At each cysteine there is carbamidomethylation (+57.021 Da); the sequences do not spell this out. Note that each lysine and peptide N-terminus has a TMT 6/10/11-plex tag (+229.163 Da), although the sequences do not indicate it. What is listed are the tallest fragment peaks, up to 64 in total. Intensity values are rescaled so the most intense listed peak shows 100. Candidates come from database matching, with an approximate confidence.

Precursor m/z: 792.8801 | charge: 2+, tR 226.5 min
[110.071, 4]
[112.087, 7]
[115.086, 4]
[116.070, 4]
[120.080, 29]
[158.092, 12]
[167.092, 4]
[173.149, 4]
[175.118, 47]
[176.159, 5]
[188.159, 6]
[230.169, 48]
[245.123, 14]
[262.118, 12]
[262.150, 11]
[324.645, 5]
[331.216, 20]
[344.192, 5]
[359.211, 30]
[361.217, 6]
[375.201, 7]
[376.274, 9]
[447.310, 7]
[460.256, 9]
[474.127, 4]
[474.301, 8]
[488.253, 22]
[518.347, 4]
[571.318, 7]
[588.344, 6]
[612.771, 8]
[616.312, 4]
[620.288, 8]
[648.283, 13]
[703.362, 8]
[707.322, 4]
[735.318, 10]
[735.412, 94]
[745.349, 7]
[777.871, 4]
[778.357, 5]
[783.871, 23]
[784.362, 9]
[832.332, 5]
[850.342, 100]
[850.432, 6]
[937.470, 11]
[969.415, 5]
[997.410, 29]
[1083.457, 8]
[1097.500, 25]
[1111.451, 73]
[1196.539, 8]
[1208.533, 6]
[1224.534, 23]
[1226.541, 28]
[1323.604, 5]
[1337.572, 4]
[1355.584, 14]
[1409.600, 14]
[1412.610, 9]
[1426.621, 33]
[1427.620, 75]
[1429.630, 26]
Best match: EECSDFNLVSR, 99%
Modified residues: only the fixed ones
Molecular formula: C63[13C]4H106N17[15N]O24S
Monoisotopic mass: 1583.7453 Da
Precursor mass error: +0.2 ppm
Matched intensity: 75%
Bond coverage: 10 of 10
From protein: Uncharacterized protein (CHLRE_02g075900v5, A8IA26)
Species: Chlamydomonas reinhardtii
Peak assignments:
112.087 → imm R-NH3
120.080 → imm F
158.092 → y1-NH3+
175.118 → y1+
230.169 → whole tag
245.123 → y2-NH3+
262.118 → int(FN)
262.150 → y2+
331.216 → a1+
344.192 → y3-NH3+
359.211 → b1+
361.217 → y3+
375.201 → int(FNL)
460.256 → a2+
474.301 → y4+
488.253 → b2+
571.318 → y5-NH3+
588.344 → y5+
620.288 → a3+
648.283 → b3+
707.322 → a4+
735.318 → b4+
735.412 → y6+
783.871 → p-H2O++
784.362 → p-NH3++
832.332 → b5-H2O+
850.342 → b5+
850.432 → y7+
937.470 → y8+
969.415 → a6+
997.410 → b6+
1083.457 → a7+
1097.500 → y9+
1111.451 → b7+
1196.539 → a8+
1208.533 → y10-H2O+
1224.534 → b8+
1226.541 → y10+
1323.604 → b9+

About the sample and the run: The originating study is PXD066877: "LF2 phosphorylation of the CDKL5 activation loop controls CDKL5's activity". In terms of species, the sample is from Chlamydomonas reinhardtii. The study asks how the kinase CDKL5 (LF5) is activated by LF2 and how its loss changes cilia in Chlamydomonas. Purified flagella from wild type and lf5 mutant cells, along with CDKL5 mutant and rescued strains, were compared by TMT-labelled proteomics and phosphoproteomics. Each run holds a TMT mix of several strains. Recorded for this sample: method: TMT 6-plex, Q Exactive Plus. Digestion was done with trypsin. Note that fragmentation was by HCD.